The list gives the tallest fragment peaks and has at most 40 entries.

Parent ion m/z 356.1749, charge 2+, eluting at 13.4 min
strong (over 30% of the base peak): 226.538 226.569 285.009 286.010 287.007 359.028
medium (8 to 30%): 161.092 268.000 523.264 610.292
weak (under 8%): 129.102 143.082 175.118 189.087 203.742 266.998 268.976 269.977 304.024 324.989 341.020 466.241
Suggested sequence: TSGGSFR
Estimated probability: 0.75
Other contenders: none of these 0.25
Peaks accounted for: y1 175.118; y4 466.241; y5 523.264; y6 610.292; b2 189.087; a2 161.092

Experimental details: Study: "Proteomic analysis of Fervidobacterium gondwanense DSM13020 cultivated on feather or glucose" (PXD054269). The sample analysed here came from Fervidobacterium gondwanense DSM 13020. The sample: strain: DSM 13020; genome: CP126501. Digestion: trypsin. The instrument was Orbitrap Exploris 480.